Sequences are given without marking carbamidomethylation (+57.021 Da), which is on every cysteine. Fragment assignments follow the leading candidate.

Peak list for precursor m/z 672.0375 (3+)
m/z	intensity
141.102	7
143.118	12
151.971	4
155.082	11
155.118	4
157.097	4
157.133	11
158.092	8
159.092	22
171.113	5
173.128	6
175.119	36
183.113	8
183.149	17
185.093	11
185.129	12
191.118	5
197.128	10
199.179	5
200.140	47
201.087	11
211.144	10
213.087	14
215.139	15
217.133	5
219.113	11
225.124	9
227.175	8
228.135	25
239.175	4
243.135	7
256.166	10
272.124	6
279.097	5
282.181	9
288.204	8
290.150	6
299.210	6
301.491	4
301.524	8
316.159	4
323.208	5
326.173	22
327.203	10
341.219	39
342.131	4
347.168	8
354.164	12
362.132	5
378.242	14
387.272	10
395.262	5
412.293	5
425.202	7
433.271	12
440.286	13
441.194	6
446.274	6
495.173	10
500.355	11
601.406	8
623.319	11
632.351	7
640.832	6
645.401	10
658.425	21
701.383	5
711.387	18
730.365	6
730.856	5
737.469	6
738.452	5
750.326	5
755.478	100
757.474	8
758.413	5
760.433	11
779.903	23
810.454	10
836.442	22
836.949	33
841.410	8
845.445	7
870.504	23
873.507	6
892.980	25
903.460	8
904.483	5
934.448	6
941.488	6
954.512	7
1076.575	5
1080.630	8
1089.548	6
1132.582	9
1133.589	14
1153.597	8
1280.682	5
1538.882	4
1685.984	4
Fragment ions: a2 (157.133), y1-NH3 (158.092), y1 (175.119), b2 (185.129), AVG internal (228.135), VGV internal (256.166), y2 (288.204), b4-H2O (323.208), DPI internal (326.173), AVGV internal (327.203), b4 (341.219), y7++ (378.242), y3 (387.272), a5 (412.293), b5 (440.286), YDTD internal (495.173), y4 (500.355), y5 (601.406), y6 (658.425), y7-H2O (737.469), y7-NH3 (738.452), y7 (755.478), y8 (870.504), b9 (934.448), y10 (1080.630)
Top hit: IAVGVYDTDPIDPGTLVLR
Confidence: secure, 99%
Modifications: none | Precursor error: +6.2 ppm | Share of listed intensity explained: 38% | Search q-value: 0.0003 | Order not shown by the fragments: I1-A2, V3-G4, Y6-D9, P10-I11

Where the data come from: Species: Streptomyces peucetius subsp. caesius. The peptides come from proteins digested with trypsin. MS instrument: Q Exactive HF | fragmentation: HCD.